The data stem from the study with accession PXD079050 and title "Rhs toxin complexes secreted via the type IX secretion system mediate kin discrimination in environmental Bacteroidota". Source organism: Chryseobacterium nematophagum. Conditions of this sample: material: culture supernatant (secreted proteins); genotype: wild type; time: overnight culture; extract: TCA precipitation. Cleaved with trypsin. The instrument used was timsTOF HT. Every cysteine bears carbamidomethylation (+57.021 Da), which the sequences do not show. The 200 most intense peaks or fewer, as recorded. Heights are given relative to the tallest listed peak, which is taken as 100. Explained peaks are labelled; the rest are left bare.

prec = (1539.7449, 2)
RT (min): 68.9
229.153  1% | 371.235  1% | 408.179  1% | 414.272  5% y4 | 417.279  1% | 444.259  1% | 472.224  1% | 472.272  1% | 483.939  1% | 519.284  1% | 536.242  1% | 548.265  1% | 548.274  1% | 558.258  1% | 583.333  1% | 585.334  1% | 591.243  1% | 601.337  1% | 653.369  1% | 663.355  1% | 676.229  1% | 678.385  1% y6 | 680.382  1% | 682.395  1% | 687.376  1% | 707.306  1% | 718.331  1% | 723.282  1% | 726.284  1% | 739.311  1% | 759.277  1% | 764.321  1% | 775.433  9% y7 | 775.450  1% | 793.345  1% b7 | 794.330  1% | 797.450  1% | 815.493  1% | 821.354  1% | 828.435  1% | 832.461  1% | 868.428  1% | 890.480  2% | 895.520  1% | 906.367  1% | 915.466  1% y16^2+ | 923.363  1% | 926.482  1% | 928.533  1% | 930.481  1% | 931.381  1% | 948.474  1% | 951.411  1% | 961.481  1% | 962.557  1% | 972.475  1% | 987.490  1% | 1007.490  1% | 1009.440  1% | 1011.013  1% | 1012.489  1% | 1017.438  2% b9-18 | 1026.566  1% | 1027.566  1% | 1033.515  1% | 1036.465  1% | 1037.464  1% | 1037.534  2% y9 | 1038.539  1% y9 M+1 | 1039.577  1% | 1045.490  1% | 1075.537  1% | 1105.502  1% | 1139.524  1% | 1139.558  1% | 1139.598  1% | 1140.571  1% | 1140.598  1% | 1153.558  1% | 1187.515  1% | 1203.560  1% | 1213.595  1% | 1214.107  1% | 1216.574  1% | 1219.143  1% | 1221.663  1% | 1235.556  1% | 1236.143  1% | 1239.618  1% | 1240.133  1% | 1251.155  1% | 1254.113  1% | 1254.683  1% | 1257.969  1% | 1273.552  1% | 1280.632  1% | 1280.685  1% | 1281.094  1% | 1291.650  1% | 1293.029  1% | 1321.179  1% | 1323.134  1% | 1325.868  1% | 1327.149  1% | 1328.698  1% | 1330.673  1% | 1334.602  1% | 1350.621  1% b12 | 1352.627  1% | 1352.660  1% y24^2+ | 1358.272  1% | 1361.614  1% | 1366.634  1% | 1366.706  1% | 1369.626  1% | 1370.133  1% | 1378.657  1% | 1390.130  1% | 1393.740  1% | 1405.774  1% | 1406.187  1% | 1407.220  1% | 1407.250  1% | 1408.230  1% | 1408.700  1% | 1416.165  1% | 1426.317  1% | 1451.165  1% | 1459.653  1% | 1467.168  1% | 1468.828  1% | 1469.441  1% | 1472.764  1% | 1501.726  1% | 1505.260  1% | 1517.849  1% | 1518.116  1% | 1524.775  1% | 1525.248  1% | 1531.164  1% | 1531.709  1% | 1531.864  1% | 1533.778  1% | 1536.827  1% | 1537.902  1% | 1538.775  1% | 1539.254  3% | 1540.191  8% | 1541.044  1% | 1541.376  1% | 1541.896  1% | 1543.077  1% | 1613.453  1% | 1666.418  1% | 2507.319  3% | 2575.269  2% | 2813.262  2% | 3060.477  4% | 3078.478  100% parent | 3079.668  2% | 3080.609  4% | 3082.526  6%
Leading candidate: FNICGNSELTLTDTFNLTFDPTYPVAK
Confidence in the match: 60%